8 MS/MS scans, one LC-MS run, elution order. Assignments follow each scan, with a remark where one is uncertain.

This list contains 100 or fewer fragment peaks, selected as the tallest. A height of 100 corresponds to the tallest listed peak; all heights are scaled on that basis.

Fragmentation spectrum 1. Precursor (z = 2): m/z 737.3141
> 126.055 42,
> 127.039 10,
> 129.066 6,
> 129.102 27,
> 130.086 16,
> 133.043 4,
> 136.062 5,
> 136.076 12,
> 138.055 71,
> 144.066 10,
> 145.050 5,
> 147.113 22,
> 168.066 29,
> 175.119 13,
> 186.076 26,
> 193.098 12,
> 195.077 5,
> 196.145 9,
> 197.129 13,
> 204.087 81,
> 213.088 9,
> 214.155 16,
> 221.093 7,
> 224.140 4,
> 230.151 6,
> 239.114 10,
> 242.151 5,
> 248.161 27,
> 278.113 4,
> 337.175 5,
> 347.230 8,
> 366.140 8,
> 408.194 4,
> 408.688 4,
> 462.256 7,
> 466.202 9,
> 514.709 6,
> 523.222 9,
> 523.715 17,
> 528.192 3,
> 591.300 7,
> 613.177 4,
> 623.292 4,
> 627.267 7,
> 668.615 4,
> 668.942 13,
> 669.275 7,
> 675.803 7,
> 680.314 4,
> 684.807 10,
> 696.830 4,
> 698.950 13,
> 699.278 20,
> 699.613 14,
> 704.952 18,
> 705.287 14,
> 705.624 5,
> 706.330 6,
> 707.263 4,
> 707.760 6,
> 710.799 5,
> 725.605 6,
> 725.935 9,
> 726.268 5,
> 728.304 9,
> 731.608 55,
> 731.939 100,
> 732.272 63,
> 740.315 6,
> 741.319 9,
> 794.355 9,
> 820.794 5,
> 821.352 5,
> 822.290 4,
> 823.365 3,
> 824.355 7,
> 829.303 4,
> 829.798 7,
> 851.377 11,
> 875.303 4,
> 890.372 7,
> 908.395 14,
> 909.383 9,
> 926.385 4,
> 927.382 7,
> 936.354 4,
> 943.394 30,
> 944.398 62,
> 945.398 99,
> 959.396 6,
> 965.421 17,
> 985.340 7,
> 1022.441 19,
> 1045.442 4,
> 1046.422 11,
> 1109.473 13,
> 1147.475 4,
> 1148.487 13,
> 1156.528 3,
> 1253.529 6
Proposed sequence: GYGSSGGGGGGGGGGNYR
Chance of being right: 0.90
Calculated monoisotopic mass: 1472.6029 Da
Matched intensity: 11%
Taxon: Bombyx mori
Specificity: one end was not made by the enzyme
Peak assignments:
136.076 Y immonium
175.119 y1
193.098 a2
221.093 b2
278.113 b3
623.292 y6
627.267 y16++
680.314 y7
728.304 prec-H2O++
794.355 y9
851.377 y10
908.395 y11
965.421 y12
1022.441 y13
1109.473 y14
1253.529 y16

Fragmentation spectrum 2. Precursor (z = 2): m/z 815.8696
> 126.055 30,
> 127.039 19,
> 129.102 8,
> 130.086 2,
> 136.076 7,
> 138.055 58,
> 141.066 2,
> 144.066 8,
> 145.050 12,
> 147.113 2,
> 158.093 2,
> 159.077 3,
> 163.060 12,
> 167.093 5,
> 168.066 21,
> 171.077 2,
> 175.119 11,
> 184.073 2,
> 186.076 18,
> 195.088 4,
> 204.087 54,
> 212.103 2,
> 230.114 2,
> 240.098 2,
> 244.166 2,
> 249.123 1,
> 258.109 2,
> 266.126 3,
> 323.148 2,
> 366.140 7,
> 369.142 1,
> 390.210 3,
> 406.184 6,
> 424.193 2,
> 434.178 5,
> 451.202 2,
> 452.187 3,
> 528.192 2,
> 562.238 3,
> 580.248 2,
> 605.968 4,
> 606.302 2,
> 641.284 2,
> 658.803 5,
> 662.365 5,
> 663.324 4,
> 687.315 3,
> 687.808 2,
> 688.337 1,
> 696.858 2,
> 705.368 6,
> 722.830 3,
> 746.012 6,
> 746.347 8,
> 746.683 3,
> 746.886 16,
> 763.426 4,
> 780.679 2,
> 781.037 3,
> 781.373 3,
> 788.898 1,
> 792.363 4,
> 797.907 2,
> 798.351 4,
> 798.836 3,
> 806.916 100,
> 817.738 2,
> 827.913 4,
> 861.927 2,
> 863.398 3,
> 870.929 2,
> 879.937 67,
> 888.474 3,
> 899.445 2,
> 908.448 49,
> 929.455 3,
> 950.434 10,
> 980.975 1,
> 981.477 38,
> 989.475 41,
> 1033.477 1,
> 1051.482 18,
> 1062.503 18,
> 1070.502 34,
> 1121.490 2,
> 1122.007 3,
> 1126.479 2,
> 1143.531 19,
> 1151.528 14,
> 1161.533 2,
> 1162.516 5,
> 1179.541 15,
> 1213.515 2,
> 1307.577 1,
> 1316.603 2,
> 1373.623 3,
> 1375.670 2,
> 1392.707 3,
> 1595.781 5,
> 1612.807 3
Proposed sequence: (+57.02)-EAGHQTSAESWGTGR
Chance of being right: 0.30
Other candidates: E(+57.02)AGHQTSAESWGTGR (prob. 0.10); anything else (prob. 0.60)
Peak assignments under the best match:
158.093 y1-NH3
159.077 a1
175.119 y1
230.114 a2
240.098 b2-H2O
258.109 b2
390.210 y4
424.193 a4
434.178 b4-H2O
452.187 b4
562.238 b5-H2O
580.248 b5
658.803 y12++
663.324 y6
687.315 y13++
722.830 y14++
792.363 y7
863.398 y8
950.434 y9
1033.477 y10-H2O
1051.482 y10
1161.533 y11-H2O
1162.516 y11-NH3
1179.541 y11
1316.603 y12
1373.623 y13

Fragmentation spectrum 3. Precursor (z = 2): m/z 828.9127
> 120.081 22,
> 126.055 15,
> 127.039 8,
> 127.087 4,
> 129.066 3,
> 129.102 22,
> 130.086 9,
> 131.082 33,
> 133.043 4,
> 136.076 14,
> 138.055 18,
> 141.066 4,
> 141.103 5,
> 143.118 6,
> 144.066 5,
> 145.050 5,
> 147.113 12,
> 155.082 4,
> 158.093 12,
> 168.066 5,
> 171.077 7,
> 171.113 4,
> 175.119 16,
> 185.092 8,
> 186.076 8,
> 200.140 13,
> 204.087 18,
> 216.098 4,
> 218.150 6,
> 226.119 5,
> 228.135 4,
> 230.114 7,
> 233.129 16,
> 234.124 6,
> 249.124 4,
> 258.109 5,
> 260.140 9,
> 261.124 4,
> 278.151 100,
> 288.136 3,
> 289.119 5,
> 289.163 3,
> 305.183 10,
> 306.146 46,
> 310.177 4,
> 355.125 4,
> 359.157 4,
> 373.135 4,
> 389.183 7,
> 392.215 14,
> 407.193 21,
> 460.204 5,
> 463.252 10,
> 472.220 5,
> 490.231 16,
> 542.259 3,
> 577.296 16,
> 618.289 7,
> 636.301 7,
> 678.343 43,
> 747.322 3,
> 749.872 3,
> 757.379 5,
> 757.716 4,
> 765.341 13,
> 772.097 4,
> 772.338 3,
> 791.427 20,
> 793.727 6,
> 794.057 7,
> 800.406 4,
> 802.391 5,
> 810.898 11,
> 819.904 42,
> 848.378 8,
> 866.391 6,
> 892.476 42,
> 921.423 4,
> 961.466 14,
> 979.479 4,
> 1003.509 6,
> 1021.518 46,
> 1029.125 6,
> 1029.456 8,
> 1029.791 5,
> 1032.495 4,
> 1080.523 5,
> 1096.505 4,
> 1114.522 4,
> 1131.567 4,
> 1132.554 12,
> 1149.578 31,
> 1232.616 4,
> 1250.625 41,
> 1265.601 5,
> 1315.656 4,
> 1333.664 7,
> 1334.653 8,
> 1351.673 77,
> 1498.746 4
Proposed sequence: (+57.02)-TFTTQETITNASSAK
Chance of being right: 0.45
Other candidates: anything else (prob. 0.55)
Peak assignments:
120.081 F immonium
129.102 y1-H2O
130.086 y1-NH3
131.082 a1
147.113 y1
200.140 y2-H2O
216.098 internal TN
218.150 y2
230.114 internal TQ
249.124 internal FT
258.109 internal QE
278.151 a2
288.136 b2-H2O
305.183 y3
306.146 b2
359.157 internal TQE
389.183 b3-H2O
392.215 y4
407.193 b3
460.204 internal TTQE
463.252 y5
490.231 b4-H2O
577.296 y6
618.289 b5-H2O
636.301 b5
678.343 y7
749.872 y14++
765.341 b6
791.427 y8
819.904 prec-H2O++
848.378 b7-H2O
866.391 b7
892.476 y9
961.466 b8-H2O
979.479 b8
1003.509 y10-H2O
1021.518 y10
1080.523 b9
1131.567 y11-H2O
1132.554 y11-NH3
1149.578 y11
1232.616 y12-H2O
1250.625 y12
1265.601 b11
1333.664 y13-H2O
1334.653 y13-NH3
1351.673 y13
1498.746 y14

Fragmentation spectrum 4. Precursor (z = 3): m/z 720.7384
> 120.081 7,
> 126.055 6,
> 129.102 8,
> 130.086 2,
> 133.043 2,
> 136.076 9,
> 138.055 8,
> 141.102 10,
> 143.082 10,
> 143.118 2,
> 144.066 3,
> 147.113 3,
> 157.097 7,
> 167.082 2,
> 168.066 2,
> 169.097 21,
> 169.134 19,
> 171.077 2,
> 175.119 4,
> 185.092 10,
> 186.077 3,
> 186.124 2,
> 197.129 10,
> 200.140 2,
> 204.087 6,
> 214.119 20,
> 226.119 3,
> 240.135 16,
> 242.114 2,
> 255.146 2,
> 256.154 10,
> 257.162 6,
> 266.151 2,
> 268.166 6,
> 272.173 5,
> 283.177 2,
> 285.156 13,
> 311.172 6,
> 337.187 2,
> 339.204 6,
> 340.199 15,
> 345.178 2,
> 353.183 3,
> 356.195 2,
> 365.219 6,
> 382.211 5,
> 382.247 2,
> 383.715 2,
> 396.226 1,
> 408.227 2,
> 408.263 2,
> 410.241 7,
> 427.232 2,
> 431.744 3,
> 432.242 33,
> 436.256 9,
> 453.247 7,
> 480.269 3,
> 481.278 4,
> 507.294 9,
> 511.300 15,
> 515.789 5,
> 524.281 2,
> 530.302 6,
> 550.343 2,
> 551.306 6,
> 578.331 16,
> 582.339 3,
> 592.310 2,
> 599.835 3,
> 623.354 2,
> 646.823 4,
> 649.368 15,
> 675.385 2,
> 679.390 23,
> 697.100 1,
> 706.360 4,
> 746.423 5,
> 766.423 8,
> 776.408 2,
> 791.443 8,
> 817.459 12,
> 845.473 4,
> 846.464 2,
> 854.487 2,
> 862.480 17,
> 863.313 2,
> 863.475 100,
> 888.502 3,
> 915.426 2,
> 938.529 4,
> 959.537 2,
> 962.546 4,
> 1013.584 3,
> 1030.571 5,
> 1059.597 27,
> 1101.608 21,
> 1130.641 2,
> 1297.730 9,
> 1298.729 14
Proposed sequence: AAAAPAPVAAAPAAPVPSPAPAAPR
Chance of being right: 0.99
Calculated monoisotopic mass: 2159.1851 Da
Matched intensity: 77%
Peak assignments:
141.102 internal AP-CO
143.082 b2
157.097 internal PS-CO
167.082 internal PS-H2O
169.097 internal AP
169.134 internal PV-CO
175.119 y1
185.092 internal PS
186.124 a3
197.129 internal PV
214.119 b3
240.135 internal AAP
255.146 y2-NH3
256.154 y5++
257.162 a4
266.151 internal PAP
268.166 internal APV
272.173 y2
285.156 b4
311.172 internal AAAP
337.187 internal APAP
339.204 internal APVA
340.199 y7++
353.183 internal PSPA
365.219 internal PAPV
382.211 b5
383.715 y8++
408.227 internal PAPAA
410.241 internal PVAAA
432.242 y9++
436.256 internal PAPVA
453.247 b6
507.294 internal PAPVAA
511.300 y5
530.302 y11++
582.339 y6
649.368 b8
679.390 y7
766.423 y8
791.443 b10
845.473 y9-H2O
854.487 y19++
862.480 b11
863.475 y9
938.529 y21++
959.537 b12
962.546 y10
1030.571 b13
1059.597 y11
1101.608 b14
1130.641 y12
1297.730 b16
1298.729 y14

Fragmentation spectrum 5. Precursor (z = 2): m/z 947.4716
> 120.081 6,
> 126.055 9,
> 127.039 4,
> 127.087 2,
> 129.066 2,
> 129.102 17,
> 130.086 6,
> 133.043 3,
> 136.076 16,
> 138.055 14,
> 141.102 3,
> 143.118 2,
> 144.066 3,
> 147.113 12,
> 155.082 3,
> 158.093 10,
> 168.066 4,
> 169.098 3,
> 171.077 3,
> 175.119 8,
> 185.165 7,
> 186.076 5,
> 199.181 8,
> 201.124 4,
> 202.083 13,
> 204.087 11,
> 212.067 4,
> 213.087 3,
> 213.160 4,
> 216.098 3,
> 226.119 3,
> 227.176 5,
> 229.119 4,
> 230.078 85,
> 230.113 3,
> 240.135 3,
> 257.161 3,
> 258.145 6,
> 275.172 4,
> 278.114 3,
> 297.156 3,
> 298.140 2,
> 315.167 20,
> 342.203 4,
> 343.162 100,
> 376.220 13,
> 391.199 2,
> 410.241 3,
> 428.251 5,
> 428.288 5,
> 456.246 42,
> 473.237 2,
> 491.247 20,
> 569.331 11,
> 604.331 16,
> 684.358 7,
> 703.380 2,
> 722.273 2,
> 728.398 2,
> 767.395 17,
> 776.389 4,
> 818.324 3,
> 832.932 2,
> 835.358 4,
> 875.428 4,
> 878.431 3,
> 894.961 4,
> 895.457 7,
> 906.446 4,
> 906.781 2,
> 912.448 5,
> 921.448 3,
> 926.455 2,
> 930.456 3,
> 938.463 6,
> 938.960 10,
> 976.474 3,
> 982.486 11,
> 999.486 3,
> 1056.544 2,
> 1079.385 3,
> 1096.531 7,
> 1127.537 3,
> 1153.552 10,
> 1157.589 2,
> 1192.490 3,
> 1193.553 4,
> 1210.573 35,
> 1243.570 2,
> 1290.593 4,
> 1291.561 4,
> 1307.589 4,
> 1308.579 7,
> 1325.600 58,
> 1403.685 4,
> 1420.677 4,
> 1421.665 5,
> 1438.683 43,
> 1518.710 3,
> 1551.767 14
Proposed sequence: (+57.02)-GDIIIDGGNSQYLDTQK
Chance of being right: 0.65
Other candidates: GD(+57.02)IIIDGGNSQYLDTQK (prob. 0.05); anything else (prob. 0.30)
Peak assignments under the best match:
129.102 y1-H2O
130.086 y1-NH3
136.076 Y immonium
147.113 y1
199.181 internal II-CO
201.124 internal DI-CO
202.083 a2
212.067 b2-H2O
216.098 internal SQ
227.176 internal II
229.119 internal DI
230.078 b2
230.113 internal TQ
257.161 y2-H2O
258.145 y2-NH3
275.172 y2
315.167 a3
342.203 internal DII
343.162 b3
376.220 y3
428.251 a4
456.246 b4
473.237 y4-H2O
491.247 y4
569.331 b5
604.331 y5
684.358 b6
767.395 y6
776.389 y14++
832.932 y15++
878.431 y7-NH3
895.457 y7
912.448 b9
938.463 prec-H2O++
938.960 prec-NH3++
982.486 y8
1096.531 y9
1127.537 b11
1153.552 y10
1193.553 y11-NH3
1210.573 y11
1290.593 b12
1307.589 y12-H2O
1308.579 y12-NH3
1325.600 y12
1403.685 b13
1420.677 y13-H2O
1421.665 y13-NH3
1438.683 y13
1518.710 b14
1551.767 y14

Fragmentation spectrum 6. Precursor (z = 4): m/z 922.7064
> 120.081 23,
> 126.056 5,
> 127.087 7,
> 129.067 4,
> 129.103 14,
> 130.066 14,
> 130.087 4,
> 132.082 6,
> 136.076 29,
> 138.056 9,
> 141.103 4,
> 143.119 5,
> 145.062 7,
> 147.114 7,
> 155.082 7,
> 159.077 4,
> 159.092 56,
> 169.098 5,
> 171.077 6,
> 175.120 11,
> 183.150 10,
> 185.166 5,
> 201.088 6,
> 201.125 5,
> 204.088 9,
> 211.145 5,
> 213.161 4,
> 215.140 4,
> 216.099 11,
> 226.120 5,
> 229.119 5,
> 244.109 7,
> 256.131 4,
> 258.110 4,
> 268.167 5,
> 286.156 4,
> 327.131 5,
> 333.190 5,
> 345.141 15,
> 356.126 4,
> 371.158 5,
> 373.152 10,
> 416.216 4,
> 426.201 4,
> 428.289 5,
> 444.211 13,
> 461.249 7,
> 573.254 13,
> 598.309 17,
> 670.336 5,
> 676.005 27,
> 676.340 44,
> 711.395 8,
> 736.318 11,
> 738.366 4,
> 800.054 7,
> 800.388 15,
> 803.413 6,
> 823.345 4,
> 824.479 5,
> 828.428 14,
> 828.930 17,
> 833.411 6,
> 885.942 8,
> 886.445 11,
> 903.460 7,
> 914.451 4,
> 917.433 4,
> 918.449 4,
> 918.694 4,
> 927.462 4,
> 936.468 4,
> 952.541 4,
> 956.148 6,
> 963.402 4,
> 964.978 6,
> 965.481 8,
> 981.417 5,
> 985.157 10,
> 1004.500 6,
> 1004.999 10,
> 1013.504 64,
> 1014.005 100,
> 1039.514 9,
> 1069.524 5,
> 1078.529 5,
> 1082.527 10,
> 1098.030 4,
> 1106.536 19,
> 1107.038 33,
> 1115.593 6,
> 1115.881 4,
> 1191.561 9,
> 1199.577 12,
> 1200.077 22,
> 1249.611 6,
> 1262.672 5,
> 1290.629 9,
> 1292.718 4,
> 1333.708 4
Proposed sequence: SGAEVEYSTGPIVWGEPGTN(+0.98)GQHAFYQLIHQGTR
Chance of being right: 0.98
Calculated monoisotopic mass: 3686.7390 Da
Matched intensity: 81%
Peak assignments:
120.081 F immonium
127.087 internal GP-CO
129.067 internal GA
136.076 Y immonium
145.062 b2
155.082 internal GP
159.077 internal TG
159.092 W immonium
175.120 y1
183.150 internal PI-CO
185.166 internal IV-CO
201.088 internal AE
201.125 internal EV-CO
211.145 internal PI
213.161 internal IV
216.099 b3
229.119 internal EV
244.109 internal WG
256.131 internal TGP
258.110 internal GAE
268.167 internal GPI
286.156 internal VW
327.131 b4-H2O
333.190 y3
345.141 b4
371.158 internal PGTN(+0.98)
373.152 internal WGE
416.216 a5
426.201 b5-H2O
444.211 b5
461.249 y4
573.254 b6
598.309 y5
676.005 y18+++
676.340 y18+++ isotope
711.395 y6
736.318 b7
800.054 y21+++
800.388 y21+++ isotope
823.345 b8
824.479 y7
828.428 y14++
828.930 y14++ isotope
885.942 y15++
886.445 y15++ isotope
918.449 prec-NH3++++
918.694 prec-NH3++++ isotope
927.462 y16-H2O++
936.468 y16++
952.541 y8
963.402 b10-H2O
964.978 y17++
965.481 y17++ isotope
981.417 b10
1004.500 y18-H2O++
1004.999 y18-NH3++
1013.504 y18++
1014.005 y18++ isotope
1098.030 y20-NH3++
1106.536 y20++
1107.038 y20++ isotope
1115.593 y9
1191.561 b12
1199.577 y21++
1200.077 y21++ isotope
1262.672 y10
1290.629 b13
1333.708 y11

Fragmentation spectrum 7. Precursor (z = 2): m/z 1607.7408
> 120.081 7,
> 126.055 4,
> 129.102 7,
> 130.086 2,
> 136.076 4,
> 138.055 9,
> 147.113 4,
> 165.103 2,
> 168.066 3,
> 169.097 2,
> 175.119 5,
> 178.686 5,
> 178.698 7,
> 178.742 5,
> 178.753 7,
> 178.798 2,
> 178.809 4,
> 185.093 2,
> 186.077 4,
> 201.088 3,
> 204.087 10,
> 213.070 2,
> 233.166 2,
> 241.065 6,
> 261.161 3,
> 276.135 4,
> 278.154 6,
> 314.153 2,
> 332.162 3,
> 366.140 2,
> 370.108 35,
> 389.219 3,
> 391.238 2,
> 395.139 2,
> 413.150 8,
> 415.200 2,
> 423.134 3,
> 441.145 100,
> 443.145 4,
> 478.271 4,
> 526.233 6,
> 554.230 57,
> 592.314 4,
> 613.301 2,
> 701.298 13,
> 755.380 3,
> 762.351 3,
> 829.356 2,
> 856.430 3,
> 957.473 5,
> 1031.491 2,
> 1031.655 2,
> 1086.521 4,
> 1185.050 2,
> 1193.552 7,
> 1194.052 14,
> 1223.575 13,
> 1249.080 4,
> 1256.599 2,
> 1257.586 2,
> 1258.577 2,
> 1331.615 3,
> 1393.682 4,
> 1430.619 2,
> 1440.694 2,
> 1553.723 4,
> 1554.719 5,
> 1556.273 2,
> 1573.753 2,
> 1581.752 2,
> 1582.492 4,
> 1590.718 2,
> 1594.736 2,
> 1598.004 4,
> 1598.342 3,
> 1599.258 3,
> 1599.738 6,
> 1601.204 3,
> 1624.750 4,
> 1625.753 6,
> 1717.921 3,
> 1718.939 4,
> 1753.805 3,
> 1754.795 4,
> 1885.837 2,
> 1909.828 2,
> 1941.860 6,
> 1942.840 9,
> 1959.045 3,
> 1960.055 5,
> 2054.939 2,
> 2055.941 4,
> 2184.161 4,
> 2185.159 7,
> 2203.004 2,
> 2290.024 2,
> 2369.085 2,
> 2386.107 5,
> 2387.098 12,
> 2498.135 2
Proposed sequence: C(+39.99)PEALFQPSFLGMEAC(+57.02)GIHETTYNSIMK
Chance of being right: 0.75
Other candidates: anything else (prob. 0.25)
Peak assignments:
120.081 F immonium
129.102 y1-H2O
130.086 y1-NH3
136.076 Y immonium
147.113 y1
185.093 internal PS
201.088 internal EA
213.070 a2
233.166 internal LF-CO
241.065 b2
261.161 internal LF
276.135 internal FQ
278.154 y2
314.153 internal PSF-H2O
332.162 internal PSF
370.108 b3
389.219 internal LFQ
391.238 y3
413.150 a4
423.134 b4-H2O
441.145 b4
478.271 y4
526.233 a5
554.230 b5
592.314 y5
701.298 b6
755.380 y6
829.356 b7
856.430 y7
957.473 y8
1086.521 y9
1193.552 y21++
1194.052 y21++ isotope
1223.575 y10
1257.586 y22++
1393.682 y12
1553.723 y13
1554.719 y13 isotope
1624.750 y14
1625.753 y14 isotope
1753.805 y15
1754.795 y15 isotope
1941.860 y17
2054.939 y18
2055.941 y18 isotope
2369.085 y21-NH3
2386.107 y21
2387.098 y21 isotope

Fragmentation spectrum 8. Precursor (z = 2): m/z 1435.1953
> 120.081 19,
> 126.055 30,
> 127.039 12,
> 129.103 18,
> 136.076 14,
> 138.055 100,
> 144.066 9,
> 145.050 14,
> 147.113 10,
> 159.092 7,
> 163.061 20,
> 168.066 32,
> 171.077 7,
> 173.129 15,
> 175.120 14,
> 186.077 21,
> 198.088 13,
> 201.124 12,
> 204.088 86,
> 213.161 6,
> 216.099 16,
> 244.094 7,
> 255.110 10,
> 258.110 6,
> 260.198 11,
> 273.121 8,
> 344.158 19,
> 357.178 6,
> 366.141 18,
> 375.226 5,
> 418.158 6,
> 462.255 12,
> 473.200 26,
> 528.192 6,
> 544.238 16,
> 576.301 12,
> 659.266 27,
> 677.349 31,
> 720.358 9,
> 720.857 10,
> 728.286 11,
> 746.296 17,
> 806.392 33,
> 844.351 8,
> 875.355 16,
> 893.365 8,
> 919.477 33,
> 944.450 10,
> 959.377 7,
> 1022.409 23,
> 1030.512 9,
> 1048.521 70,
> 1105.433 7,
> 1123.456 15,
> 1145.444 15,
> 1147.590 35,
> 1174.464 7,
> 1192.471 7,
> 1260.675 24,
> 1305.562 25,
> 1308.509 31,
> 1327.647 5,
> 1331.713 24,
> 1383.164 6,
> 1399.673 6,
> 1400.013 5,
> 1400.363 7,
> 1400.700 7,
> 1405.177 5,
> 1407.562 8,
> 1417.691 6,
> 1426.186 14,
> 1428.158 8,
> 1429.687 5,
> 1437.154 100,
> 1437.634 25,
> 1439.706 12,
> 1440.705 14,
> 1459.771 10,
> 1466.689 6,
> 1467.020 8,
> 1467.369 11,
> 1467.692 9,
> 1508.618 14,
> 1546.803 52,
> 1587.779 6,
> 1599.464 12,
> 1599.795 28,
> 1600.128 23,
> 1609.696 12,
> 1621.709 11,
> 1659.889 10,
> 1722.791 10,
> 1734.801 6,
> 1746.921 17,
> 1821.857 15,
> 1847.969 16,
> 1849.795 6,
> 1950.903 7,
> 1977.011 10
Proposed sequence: (+57.02)-ASGAEADSFETSISQALVELETNSDLK
Chance of being right: 0.75
Other candidates: anything else (prob. 0.25)
Peak assignments:
120.081 F immonium
129.103 y1-H2O
147.113 y1
173.129 internal SI-CO
198.088 b2-H2O
201.124 internal SI
213.161 internal LV
216.099 b2
255.110 b3-H2O
258.110 internal GAE
260.198 y2
273.121 b3
344.158 b4
375.226 y3
418.158 internal TNSD
462.255 y4
473.200 b5
544.238 b6
576.301 y5
659.266 b7
677.349 y6
728.286 b8-H2O
746.296 b8
806.392 y7
875.355 b9-H2O
893.365 b9
919.477 y8
1022.409 b10
1030.512 y9-H2O
1048.521 y9
1123.456 b11
1147.590 y10
1192.471 b12-H2O
1260.675 y11
1305.562 b13-H2O
1327.647 y25++
1331.713 y12
1426.186 prec-H2O++
1459.771 y13
1546.803 y14
1609.696 b16
1659.889 y15
1722.791 b17
1746.921 y16
1821.857 b18
1847.969 y17
1950.903 b19
1977.011 y18

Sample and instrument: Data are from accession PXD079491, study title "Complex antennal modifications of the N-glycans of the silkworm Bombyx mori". Sample origin: Bombyx mori. Conditions of this sample: extract: HILIC glycopeptide enrichment, trypsin in-solution digest. Digestion enzyme: trypsin. Acquisition: HCD on Q Exactive HF.